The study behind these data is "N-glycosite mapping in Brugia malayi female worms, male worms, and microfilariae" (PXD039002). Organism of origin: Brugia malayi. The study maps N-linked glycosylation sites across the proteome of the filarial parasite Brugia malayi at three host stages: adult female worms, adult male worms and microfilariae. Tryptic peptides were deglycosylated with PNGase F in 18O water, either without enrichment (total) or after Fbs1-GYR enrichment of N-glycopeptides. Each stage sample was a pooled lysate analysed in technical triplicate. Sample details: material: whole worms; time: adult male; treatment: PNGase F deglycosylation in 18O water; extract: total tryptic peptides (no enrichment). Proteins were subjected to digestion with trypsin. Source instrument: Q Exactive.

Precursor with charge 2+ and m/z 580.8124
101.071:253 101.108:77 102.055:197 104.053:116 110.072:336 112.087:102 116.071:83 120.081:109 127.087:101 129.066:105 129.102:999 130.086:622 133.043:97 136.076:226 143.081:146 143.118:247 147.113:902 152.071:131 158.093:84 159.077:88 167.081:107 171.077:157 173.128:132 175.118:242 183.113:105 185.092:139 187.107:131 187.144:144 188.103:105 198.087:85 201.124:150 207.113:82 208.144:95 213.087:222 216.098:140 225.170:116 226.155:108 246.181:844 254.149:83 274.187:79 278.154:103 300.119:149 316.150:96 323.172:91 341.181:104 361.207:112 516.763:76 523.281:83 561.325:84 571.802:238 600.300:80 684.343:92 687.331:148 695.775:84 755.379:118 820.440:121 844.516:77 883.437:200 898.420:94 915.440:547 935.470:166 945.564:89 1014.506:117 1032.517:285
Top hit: KPDSTASIDVK
Probability correct: 0.99
Modifications: none; Formula: C49H85N13O19; Calculated mass: 1159.6085 Da; Precursor mass error: +1.5 ppm; Intensity explained: 60%; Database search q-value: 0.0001; From protein: Acetyl-coenzyme A synthetase (Bma-acs-19, A0A1P6BVP6); Position in protein: 250-260; Organism: Brugia malayi
What each peak is:
- 101.108: a1
- 129.102: y1-H2O
- 130.086: y1-NH3
- 147.113: y1
- 159.077: internal AS
- 173.128: internal SI-CO
- 183.113: internal SI-H2O
- 185.092: internal PD-CO
- 201.124: internal SI
- 208.144: b2-H2O
- 213.087: internal PD
- 226.155: b2
- 246.181: y2
- 300.119: internal PDS
- 316.150: internal SID
- 323.172: b3-H2O
- 341.181: b3
- 361.207: y3
- 516.763: y10^2+
- 561.325: y5
- 571.802: p-H2O^2+
- 600.300: b6
- 687.331: b7
- 820.440: y8
- 898.420: b9-NH3
- 915.440: b9
- 935.470: y9
- 1014.506: b10
- 1032.517: y10